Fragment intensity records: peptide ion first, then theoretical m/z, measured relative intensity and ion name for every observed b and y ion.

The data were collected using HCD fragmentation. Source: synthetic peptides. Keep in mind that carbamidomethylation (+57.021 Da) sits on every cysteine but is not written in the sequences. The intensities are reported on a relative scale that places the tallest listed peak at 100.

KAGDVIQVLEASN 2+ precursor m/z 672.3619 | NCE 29
220.093=100% <y2>
133.061=82% <y1>
811.467=70% <b8>
924.551=45% <b9>
1053.594=44% <b10>
1124.631=41% <b11>
291.130=34% <y3>
584.340=31% <b6>
712.399=28% <b7>
527.301=26% <b10^2+>
406.237=22% <b8^2+>
462.779=20% <b9^2+>
471.256=20% <b5>
420.173=18% <y4>
533.257=16% <y5>
1211.663=15% <b12>
606.335=10% <b12^2+>
562.819=10% <b11^2+>
356.703=8% <b7^2+>
632.325=6% <y6>
372.188=6% <b4>
200.139=6% <b2>
760.384=5% <y7>
873.468=3% <y8>

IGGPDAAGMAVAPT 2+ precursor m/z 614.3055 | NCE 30
217.118=100% <y2>
288.155=13% <y3>
841.387=12% <b10>
940.456=6% <b11>
770.350=5% <b9>
1011.493=4% <b12>
120.066=3% <y1>
171.113=2% <b2>
511.251=2% <b6>
639.310=2% <b8>
440.214=1% <b5>
228.134=1% <b3>

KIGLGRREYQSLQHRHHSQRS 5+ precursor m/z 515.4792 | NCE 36
586.793=100% <y9^2+>
106.050=94% <y1>
522.763=84% <y8^2+>
477.242=57% <y4>
307.654=55% <y5^2+>
643.335=29% <y10^2+>
654.029=28% <b16^3+>
644.860=26% <b11^2+>
454.234=26% <y7^2+>
390.210=24% <y3>
751.359=22% <y6>
686.851=21% <y11^2+>
701.402=21% <b12^2+>
348.845=15% <y8^3+>
242.186=15% <b2>
614.300=15% <y5>
376.183=14% <y6^2+>
832.412=14% <y13^2+>

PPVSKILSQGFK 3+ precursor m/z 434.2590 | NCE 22
602.358=100% <y11^2+>
566.293=24% <y5>
679.377=24% <y6>
509.308=20% <b5>
311.700=11% <b6^2+>
553.832=10% <y10^2+>
368.242=10% <b7^2+>
396.734=6% <y7^2+>
792.461=6% <y7>
147.113=5% <y1>
504.298=4% <y9^2+>
622.392=4% <b6>
577.832=4% <b11^2+>
351.203=3% <y3>
340.192=2% <y6^2+>
479.261=2% <y4>
294.181=1% <y2>
255.158=1% <b5^2+>
1007.588=1% <y9>
475.787=1% <b9^2+>

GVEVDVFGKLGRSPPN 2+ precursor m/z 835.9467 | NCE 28
1072.590=100% <y10>
925.521=96% <y9>
327.166=77% <y3>
627.321=67% <y6>
740.405=61% <y7>
286.140=57% <b3>
500.235=56% <b5>
693.380=47% <y13^2+>
1286.685=43% <y12>
599.304=41% <b6>
757.902=41% <y14^2+>
1344.727=36% <b13>
586.333=33% <y11^2+>
1044.572=28% <b10>
643.846=28% <y12^2+>
1171.658=27% <y11>
157.097=26% <b2>
1257.695=25% <b12>
414.198=22% <y4>
868.500=20% <y8>
385.208=19% <b4>
746.372=18% <b7>
230.114=15% <y2>
721.394=13% <b14^2+>
769.920=11% <b15^2+>
536.799=10% <y10^2+>
570.299=10% <y5>
1101.594=9% <b11>
931.488=8% <b9>
1385.754=8% <y13>
672.867=7% <b13^2+>
629.351=6% <b12^2+>
133.061=6% <y1>
803.393=6% <b8>
1514.796=5% <y14>
807.436=3% <y15^2+>

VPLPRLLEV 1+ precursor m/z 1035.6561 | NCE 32
936.588=100% <y8>
918.577=34% <b8>
726.451=18% <y6>
563.366=14% <b5>
789.535=5% <b7>
839.535=5% <y7>
197.128=4% <b2>
676.450=4% <b6>
310.213=1% <b3>

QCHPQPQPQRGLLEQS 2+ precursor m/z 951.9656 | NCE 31
1477.776=100% <y13>
1252.664=82% <y11>
807.921=58% <y14^2+>
426.155=56% <b3>
1027.553=42% <y9>
835.415=29% <b14^2+>
899.444=21% <b15^2+>
739.392=21% <y13^2+>
651.267=18% <b5>
714.352=14% <b12^2+>
876.378=6% <b7>
1380.723=6% <y12>
626.836=6% <y11^2+>
887.936=5% <y15^2+>
770.894=5% <b13^2+>
523.208=5% <b4>
289.096=5% <b2>
234.108=5% <y2>
802.442=5% <y7>

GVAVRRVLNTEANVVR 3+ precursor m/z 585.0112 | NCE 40
175.119=100% <y1>
690.889=53% <b13^2+>
157.097=37% <b2>
558.336=34% <y5>
598.349=19% <b11^2+>
228.134=19% <b3>
320.206=16% <b6^2+>
487.299=13% <y4>
687.378=12% <y6>
633.867=11% <b12^2+>
274.187=11% <y2>
483.304=10% <b5>
788.426=9% <y7>
373.256=8% <y3>
902.469=8% <y8>
740.423=7% <b14^2+>
533.828=5% <b10^2+>
1015.553=4% <y9>
635.865=4% <y11^2+>
798.968=3% <y14^2+>
1114.621=3% <y10>
789.957=3% <b15^2+>
327.203=2% <b4>
426.282=2% <b8^2+>
369.740=2% <b7^2+>
851.557=1% <b8>
1380.771=1% <b13>
763.450=1% <y13^2+>
639.405=1% <b6>
738.473=1% <b7>
848.502=1% <y15^2+>
713.916=1% <y12^2+>
394.717=1% <y7^2+>
244.153=1% <y4^2+>
187.132=1% <y3^2+>
279.672=1% <y5^2+>

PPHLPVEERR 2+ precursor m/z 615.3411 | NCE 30
518.288=100% <y8^2+>
566.815=79% <y9^2+>
175.119=79% <y1>
785.426=60% <y6>
445.256=33% <b4>
1055.563=20% <b9>
332.172=15% <b3>
898.510=15% <y7>
899.462=15% <b8>
770.420=13% <b7>
331.220=9% <y2>
1035.569=7% <y8>
393.217=6% <y6^2+>
449.759=5% <y7^2+>
195.113=4% <b2>

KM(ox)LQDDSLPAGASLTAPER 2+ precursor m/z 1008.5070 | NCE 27
1069.564=100% <y11>
947.450=23% <b8>
1269.680=19% <y13>
401.214=16% <y3>
1384.707=15% <y14>
1740.876=12% <y17>
1499.734=11% <y15>
472.251=9% <y4>
901.474=9% <y9>
1182.648=9% <y12>
773.415=9% <y7>
747.334=9% <b6>
276.138=8% <b2>
632.307=7% <b5>
1627.792=7% <y16>
573.299=6% <y5>
175.119=6% <y1>
844.452=3% <y8>
517.280=3% <b4>
1243.599=3% <b12>
686.383=3% <y6>
1615.800=3% <b16>
834.366=3% <b7>
972.511=2% <y10>
1544.762=2% <b15>
1115.540=2% <b10>

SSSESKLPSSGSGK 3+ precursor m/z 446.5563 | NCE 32
619.305=100% <y7>
175.071=27% <b2>
522.252=25% <y6>
732.389=23% <y8>
310.156=23% <y7^2+>
582.299=20% <y12^2+>
435.220=19% <y5>
474.261=11% <y10^2+>
147.113=10% <y1>
204.134=10% <y2>
348.188=8% <y4>
625.815=7% <y13^2+>
947.516=7% <y10>
291.166=6% <y3>
538.783=6% <y11^2+>
860.484=5% <y9>
719.357=4% <b7>
366.698=2% <y8^2+>
430.745=2% <y9^2+>
606.273=2% <b6>
524.251=2% <b11^2+>
391.146=2% <b4>